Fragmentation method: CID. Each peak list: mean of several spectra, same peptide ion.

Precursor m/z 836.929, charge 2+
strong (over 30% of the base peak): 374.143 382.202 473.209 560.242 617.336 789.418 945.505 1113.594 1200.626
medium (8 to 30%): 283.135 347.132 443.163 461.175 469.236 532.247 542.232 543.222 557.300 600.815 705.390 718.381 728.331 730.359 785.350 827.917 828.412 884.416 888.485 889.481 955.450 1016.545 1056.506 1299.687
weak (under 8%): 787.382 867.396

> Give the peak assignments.
617.34 y5 | 718.38 y6 | 789.42 y7 | 888.49 y8 | 945.51 y9 | 1016.55 y10 | 1113.59 y11 | 557.30 y11²⁺ | 1200.63 y12 | 600.82 y12²⁺ | 1299.69 y13 | 730.36 y14²⁺ | 787.38 y15²⁺ | 374.14 b3 | 473.21 b4 | 560.24 b5 | 728.33 b7 | 785.35 b8 | 884.42 b9 | 955.45 b10 | 1056.51 b11 | 542.23 b5-H2O | 867.40 b9-NH3 | 532.25 a5 | 827.92 p-H2O²⁺ | 828.41 p-NH3²⁺ | 347.13 internal C(+57.02)VS | 461.18 internal NC(+57.02)VS | 889.48 y8 13C

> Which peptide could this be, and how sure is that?
- VNC(+57.02)VSPAGVATPLTMR 99%

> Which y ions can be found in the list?
y5, y6, y7, y8, y9, y10, y11, y12, y13, y14 and y15.

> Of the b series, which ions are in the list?
b3, b4, b5, b7, b8, b9, b10 and b11.